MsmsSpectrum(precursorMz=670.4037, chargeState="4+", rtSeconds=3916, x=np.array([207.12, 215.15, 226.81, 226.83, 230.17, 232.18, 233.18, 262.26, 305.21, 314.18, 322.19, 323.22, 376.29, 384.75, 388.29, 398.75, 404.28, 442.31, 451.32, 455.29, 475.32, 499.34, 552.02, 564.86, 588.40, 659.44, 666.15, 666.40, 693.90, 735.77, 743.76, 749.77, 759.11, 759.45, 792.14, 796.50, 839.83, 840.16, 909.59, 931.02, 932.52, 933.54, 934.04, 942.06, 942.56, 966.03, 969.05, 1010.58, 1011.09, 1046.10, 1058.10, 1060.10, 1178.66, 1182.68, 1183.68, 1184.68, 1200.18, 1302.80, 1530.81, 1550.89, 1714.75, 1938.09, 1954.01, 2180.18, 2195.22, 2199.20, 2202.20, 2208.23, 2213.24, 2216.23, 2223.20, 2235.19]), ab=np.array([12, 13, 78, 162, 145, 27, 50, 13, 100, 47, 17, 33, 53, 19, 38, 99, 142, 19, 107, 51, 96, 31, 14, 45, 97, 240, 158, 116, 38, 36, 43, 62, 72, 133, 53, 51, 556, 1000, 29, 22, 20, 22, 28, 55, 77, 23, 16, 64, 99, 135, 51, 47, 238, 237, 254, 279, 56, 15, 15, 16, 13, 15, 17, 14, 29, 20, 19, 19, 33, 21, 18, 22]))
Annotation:
mz,ion
305.21,tag ion
322.19,int(LAH)
376.29,a(1)+
398.75,b(5)++
404.28,b(1)+
442.31,y(2)++
451.32,y(1)+
455.29,b(6)++
475.32,b(2)+
499.34,y(3)++
564.86,y(4)++
588.40,b(3)+
659.44,b(4)+
666.15,p-NH3++++
666.40,p-NH3++++ iso1
693.90,y(6)++
759.11,y(14)+++
759.45,y(14)+++ iso1
796.50,b(5)+
909.59,b(6)+
933.54,y(10)-NH3++
934.04,y(10)-NH3++ iso1
942.06,y(10)++
942.56,y(10)++ iso1
1010.58,y(11)++
1011.09,y(11)++ iso1
1046.10,y(12)++
1550.89,b(11)+
Top hit: [+304.2071]-VALAHLLNREEMNK[+304.2071]K[+304.2071] (high, 99%)
Mods: a TMTpro tag on the N-terminus, a TMTpro tag on K14 and a TMTpro tag on K15 | Elemental formula: C100[13C]21H207N27[15N]6O31S | Bonds covered: 11 of 14 | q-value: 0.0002 | Species: Bdellovibrio bacteriovorus | Order taken from the database: L7-R9

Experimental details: Species of origin: Bdellovibrio bacteriovorus HD100. Recorded for this sample: strain: HD100 and K-12 MG1655; material: cell pellet; genotype: wild type; medium: Ca/HEPES buffer. For digestion, trypsin was used. Instrument = Orbitrap Fusion Lumos.